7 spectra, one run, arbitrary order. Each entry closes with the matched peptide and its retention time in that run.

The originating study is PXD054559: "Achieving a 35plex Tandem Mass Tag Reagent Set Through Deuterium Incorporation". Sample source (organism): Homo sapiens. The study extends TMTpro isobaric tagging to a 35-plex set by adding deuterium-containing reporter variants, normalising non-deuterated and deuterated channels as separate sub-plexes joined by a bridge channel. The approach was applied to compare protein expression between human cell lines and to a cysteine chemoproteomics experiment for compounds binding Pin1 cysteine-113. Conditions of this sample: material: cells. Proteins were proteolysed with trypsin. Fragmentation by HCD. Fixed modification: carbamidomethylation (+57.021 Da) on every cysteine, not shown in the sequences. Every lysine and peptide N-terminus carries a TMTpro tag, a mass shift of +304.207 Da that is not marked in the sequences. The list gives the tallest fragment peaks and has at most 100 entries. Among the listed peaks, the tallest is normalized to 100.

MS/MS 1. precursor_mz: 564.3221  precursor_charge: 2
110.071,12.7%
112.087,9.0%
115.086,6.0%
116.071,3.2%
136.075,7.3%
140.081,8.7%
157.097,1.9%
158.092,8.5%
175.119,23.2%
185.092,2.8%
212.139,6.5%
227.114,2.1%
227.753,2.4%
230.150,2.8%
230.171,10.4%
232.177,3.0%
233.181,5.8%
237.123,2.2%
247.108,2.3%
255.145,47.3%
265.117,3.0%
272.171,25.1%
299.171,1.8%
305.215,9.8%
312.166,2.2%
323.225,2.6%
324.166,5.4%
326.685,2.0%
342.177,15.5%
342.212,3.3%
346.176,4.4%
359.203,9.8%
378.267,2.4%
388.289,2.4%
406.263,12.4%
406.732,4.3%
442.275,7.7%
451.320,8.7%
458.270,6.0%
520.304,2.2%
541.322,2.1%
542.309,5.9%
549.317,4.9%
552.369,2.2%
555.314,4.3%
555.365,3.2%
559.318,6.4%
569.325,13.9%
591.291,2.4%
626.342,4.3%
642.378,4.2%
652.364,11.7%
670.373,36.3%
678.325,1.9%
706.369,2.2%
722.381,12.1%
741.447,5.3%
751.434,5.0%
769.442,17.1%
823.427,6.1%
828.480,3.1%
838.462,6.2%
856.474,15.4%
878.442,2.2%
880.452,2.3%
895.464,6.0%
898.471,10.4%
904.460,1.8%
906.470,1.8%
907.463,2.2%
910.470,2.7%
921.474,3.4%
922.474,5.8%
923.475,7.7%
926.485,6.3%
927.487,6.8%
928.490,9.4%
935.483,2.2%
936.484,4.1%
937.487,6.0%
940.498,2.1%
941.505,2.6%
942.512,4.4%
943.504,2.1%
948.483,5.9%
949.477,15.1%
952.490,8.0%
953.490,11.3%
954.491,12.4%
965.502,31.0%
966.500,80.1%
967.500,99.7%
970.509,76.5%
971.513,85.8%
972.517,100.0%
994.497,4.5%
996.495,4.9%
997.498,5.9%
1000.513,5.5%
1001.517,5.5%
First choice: TYTVSPR (0.99)
Fragment ions:
255.145 y2-NH3
670.373 b3
272.171 y2
175.119 y1
769.442 b4
342.177 y3-NH3
856.474 b5
569.325 b2
406.263 b1
722.381 y6
652.364 b3-H2O
305.215 tag ion
359.203 y3
112.087 imm. R-NH3
158.092 y1-NH3
136.075 imm. Y
559.318 y5
838.462 b5-H2O
458.270 y4
741.447 a4
751.434 b4-H2O
555.314 precursor-H2O++
642.378 a3
828.480 a5
378.267 a1
541.322 a2
RT (min): 15.7

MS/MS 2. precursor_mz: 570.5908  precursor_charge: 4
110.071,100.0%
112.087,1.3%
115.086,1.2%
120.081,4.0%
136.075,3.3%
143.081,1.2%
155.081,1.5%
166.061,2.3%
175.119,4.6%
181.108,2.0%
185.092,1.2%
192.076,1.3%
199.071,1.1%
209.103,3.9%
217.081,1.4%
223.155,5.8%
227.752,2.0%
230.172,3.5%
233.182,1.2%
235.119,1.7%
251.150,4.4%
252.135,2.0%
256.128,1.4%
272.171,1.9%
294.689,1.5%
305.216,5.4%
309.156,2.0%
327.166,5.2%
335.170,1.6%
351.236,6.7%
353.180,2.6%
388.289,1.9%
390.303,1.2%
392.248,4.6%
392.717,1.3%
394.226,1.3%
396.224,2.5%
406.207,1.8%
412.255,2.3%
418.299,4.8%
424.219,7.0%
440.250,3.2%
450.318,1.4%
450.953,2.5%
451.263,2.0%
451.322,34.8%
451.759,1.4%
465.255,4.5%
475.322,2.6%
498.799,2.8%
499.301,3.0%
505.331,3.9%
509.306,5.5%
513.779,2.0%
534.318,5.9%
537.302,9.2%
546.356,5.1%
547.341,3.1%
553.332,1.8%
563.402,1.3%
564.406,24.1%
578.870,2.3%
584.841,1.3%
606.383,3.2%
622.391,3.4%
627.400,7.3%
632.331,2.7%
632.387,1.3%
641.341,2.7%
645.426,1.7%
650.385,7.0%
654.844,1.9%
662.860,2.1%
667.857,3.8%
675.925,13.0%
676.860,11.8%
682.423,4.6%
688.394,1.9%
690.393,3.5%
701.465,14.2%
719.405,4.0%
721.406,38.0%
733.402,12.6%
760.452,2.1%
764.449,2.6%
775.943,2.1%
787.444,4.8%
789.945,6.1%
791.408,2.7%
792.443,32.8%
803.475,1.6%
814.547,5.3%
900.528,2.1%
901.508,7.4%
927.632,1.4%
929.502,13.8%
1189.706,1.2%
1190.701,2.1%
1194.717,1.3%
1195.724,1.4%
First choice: SITDAHPPGTAILHIK (0.99)
Fragment ions:
110.071 imm. H
721.406 b4
451.322 y1
792.443 b5
564.406 y2
701.465 y3
929.502 b6
675.925 y10++
733.402 b12++
676.860 b11++
537.302 PPGTAI internal
901.508 a6
627.400 y9++
424.219 PPGTA internal
351.236 y3++
789.945 b13++
223.155 LH-CO internal
305.216 tag ion
814.547 y4
327.166 PGTA internal
392.248 b1
465.255 b6++
251.150 LH internal
505.331 b2
209.103 AH internal
667.857 b11-H2O++
606.383 b3
440.250 PGTAI internal
641.341 b10++
353.180 PPGT internal
764.449 a5
450.953 y10+++
578.870 y8++
760.452 precursor+++
513.779 b7++
181.108 AH-CO internal
252.135 PPG internal
553.332 PGTAIL internal
235.119 HP internal
155.081 PG internal
217.081 TD internal
927.632 y5
256.128 PGT internal
199.071 TD-H2O internal
RT (min): 56.5

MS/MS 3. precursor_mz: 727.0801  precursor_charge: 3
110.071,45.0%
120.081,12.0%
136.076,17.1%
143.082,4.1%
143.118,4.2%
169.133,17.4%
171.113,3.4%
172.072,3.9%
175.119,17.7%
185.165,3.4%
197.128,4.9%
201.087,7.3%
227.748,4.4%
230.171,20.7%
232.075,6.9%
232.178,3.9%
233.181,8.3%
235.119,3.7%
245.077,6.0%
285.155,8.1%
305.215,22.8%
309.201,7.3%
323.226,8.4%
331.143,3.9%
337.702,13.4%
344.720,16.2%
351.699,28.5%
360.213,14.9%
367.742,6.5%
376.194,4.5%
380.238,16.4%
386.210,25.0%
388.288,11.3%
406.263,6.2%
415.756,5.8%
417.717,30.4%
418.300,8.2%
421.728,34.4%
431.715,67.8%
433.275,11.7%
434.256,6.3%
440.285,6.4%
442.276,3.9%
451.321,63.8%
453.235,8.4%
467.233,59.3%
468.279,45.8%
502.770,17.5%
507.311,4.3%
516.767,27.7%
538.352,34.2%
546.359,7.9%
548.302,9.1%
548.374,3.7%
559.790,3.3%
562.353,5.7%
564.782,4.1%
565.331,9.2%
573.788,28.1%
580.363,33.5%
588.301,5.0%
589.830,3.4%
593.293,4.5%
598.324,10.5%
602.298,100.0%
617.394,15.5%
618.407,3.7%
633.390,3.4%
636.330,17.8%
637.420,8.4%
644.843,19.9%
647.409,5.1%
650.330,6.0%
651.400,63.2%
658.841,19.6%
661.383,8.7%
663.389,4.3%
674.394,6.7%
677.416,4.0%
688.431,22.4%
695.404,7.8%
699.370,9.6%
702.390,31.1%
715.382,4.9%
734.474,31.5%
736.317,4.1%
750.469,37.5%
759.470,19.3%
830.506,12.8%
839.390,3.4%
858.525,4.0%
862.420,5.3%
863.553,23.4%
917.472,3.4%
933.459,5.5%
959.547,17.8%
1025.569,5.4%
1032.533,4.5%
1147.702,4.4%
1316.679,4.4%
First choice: YPHCAVNGLLVAEK (0.99)
Fragment ions:
602.298 b8++
431.715 b4++
451.321 y1
651.400 y3
467.233 b5++
468.279 b1
110.071 imm. H
750.469 y4
580.363 y2
702.390 b3
351.699 b3++
573.788 b7++
516.767 b6++
863.553 y5
305.215 tag ion
658.841 b9++
136.076 imm. Y
565.331 b2
285.155 AVN internal
201.087 AE internal
232.075 CA internal
674.394 a3
440.285 a1
650.330 b9-NH3++
562.353 y2-H2O
933.459 b5
862.420 b4
715.382 b10++
1032.533 b6
593.293 b8-H2O++
1316.679 b9
1147.702 y8
143.118 AV-CO internal
564.782 b7-H2O++
331.143 CAV internal
172.072 NG internal
235.119 PH internal
633.390 y3-H2O
171.113 AV internal
RT (min): 54.4

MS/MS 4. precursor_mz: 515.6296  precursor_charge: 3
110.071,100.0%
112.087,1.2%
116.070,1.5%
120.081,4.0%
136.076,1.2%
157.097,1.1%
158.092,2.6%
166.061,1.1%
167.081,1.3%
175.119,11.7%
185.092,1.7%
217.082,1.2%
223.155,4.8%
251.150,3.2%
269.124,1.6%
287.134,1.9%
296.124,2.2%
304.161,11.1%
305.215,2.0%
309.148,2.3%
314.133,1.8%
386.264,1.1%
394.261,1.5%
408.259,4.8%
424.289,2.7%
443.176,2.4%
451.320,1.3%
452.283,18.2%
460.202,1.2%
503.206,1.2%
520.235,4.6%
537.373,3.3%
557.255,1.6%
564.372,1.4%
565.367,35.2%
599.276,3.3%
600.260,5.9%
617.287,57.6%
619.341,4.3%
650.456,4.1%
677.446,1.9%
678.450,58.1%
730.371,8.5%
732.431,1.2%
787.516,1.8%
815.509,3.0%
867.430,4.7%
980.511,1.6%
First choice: FILHIPSEER (0.99)
Fragment ions:
110.071 imm. H
678.450 b3
617.287 y5
565.367 b2
452.283 b1
175.119 y1
304.161 y2
730.371 y6
600.260 y5-NH3
223.155 LH-CO internal
408.259 b4++
867.430 y7
520.235 y4
650.456 a3
120.081 imm. F
537.373 a2
599.276 y5-H2O
251.150 LH internal
815.509 b4
424.289 a1
158.092 y1-NH3
443.176 PSEE internal
309.148 y5++
296.124 PSE-H2O internal
305.215 tag ion
287.134 y2-NH3
787.516 a4
314.133 PSE internal
185.092 PS internal
980.511 y8
167.081 PS-H2O internal
503.206 y4-NH3
112.087 imm. R-NH3
217.082 SE internal
157.097 PS-CO internal
RT (min): 59.1

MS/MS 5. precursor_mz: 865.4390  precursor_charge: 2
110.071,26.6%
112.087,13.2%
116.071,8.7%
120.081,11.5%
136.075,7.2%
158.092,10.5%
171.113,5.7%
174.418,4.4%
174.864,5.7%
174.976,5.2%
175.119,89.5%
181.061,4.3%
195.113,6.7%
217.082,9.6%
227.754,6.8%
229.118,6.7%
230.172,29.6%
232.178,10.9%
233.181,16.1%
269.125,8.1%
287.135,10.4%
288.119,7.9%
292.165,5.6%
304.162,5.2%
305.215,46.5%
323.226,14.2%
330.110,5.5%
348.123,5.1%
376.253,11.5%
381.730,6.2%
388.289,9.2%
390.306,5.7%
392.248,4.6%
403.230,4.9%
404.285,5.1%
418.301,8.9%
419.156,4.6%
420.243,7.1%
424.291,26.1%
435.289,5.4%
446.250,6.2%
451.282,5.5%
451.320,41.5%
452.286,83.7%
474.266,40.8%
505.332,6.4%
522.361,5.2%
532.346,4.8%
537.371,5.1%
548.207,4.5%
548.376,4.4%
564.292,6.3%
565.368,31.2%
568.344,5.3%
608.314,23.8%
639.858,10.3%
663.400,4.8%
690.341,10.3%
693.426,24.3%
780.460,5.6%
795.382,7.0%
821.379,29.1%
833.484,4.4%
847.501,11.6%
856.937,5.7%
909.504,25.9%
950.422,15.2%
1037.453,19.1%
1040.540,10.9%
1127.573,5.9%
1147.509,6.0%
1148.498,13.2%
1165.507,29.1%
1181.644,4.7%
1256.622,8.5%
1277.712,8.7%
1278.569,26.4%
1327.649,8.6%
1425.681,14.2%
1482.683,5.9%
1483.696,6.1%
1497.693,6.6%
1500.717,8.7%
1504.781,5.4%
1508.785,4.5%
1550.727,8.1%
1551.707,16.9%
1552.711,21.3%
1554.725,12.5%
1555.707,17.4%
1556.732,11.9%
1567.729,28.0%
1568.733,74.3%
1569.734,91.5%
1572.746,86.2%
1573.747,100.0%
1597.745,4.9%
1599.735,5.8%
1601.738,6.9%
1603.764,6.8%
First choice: FIQSEMSEAVER (0.99)
Fragment ions:
175.119 y1
452.286 b1
305.215 tag ion
474.266 y4
565.368 b2
821.379 y7
1165.507 y10
424.291 a1
909.504 b5
693.426 b3
1037.453 y9
950.422 y8
112.087 imm. R-NH3
1148.498 y10-NH3
120.081 imm. F
1040.540 b6
158.092 y1-NH3
287.135 y2-NH3
690.341 y6
1327.649 b9
1256.622 b8
288.119 SEA internal
1147.509 y10-H2O
1127.573 b7
856.937 precursor-NH3++
780.460 b4
330.110 SEM-H2O internal
304.162 y2
348.123 SEM internal
537.371 a2
403.230 y3
419.156 MSEA internal
RT (min): 55.2

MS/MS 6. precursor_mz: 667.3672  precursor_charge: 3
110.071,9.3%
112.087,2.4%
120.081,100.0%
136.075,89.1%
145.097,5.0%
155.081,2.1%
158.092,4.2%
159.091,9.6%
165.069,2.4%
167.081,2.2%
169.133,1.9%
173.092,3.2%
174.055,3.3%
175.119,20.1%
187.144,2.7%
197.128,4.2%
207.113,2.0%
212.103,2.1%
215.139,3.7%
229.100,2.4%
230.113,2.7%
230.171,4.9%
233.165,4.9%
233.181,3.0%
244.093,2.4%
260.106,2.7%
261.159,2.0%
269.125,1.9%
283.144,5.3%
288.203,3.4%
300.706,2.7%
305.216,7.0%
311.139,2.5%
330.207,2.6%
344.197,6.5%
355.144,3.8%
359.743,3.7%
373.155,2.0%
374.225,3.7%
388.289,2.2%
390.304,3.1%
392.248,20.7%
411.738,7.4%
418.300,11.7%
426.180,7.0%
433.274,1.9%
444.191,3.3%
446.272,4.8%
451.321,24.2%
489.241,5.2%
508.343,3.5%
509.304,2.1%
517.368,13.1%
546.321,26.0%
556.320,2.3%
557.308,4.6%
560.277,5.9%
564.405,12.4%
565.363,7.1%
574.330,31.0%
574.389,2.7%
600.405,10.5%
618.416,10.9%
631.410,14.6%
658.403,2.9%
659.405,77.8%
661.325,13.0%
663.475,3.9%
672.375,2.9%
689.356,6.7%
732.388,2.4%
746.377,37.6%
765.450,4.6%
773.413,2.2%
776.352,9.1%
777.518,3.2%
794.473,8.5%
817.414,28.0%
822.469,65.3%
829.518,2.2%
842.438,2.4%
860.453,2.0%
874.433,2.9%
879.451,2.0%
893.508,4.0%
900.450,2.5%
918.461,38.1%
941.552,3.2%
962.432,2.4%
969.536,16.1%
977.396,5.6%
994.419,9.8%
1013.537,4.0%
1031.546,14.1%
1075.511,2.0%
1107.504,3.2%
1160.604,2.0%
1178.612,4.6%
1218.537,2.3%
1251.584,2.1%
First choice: SPGLYFLTAGDQGTLR (0.99)
Fragment ions:
120.081 imm. F
136.075 imm. Y
659.405 b4
822.469 b5
918.461 y9
746.377 y7
574.330 y5
817.414 y8
546.321 b3
392.248 b1
175.119 y1
969.536 b6
631.410 a4
1031.546 y10
794.473 a5
305.216 tag ion
689.356 y6
283.144 YF-CO internal
145.097 TA-CO internal
233.165 FL-CO internal
446.272 y4
557.308 y5-NH3
1178.612 y11
158.092 y1-NH3
197.128 LT-H2O internal
1013.537 y10-H2O
215.139 LT internal
288.203 y2
173.092 TA internal
230.113 TAG internal
187.144 LT-CO internal
900.450 y9-H2O
311.139 YF internal
244.093 DQ internal
112.087 imm. R-NH3
556.320 y5-H2O
155.081 PG internal
212.103 TAG-H2O internal
1160.604 y11-H2O
261.159 FL internal
RT (min): 79.4

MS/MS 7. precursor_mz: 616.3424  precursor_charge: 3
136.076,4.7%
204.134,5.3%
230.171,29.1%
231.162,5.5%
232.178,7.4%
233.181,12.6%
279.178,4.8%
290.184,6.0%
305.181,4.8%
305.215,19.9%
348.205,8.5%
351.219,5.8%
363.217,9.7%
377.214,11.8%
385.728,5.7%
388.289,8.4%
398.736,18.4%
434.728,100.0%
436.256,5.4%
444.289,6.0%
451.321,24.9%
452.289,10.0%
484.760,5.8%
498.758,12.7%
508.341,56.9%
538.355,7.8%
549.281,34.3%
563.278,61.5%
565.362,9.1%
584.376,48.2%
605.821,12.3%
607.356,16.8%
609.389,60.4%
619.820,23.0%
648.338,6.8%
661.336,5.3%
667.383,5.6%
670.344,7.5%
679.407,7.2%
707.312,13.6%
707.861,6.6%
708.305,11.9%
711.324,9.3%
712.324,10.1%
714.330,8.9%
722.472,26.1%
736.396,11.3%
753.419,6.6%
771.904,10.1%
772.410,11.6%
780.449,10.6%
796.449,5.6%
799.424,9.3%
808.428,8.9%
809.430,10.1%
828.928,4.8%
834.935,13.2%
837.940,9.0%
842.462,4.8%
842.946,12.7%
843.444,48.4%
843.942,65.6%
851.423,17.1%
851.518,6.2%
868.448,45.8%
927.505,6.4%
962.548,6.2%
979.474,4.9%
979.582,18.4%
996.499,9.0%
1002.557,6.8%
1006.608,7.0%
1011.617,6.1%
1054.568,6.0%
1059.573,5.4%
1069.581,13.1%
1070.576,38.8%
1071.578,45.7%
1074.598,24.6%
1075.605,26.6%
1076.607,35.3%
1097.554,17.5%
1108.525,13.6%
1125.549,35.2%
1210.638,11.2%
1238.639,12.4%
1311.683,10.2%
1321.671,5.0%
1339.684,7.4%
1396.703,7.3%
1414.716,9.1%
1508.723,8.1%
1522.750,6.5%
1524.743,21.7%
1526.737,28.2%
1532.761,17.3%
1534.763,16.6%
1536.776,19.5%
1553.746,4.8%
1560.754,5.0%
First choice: RYEDQELTGK (0.99)
Fragment ions:
434.728 b4++
563.278 b6++
609.389 y3
508.341 y2
868.448 b4
1125.549 b6
722.472 y4
451.321 y1
619.820 b7++
305.215 tag ion
979.582 y6
1097.554 a6
851.423 b4-NH3
607.356 b2-NH3
1108.525 b6-NH3
498.758 b5++
1238.639 b7
377.214 b3++
736.396 b3-NH3
1210.638 a7
1311.683 a8
996.499 b5
670.344 b8++
1339.684 b8
1396.703 b9
753.419 b3
962.548 y6-NH3
851.518 y5
231.162 b1++
661.336 b8-H2O++
1321.671 b8-H2O
979.474 b5-NH3
136.076 imm. Y
RT (min): 20.5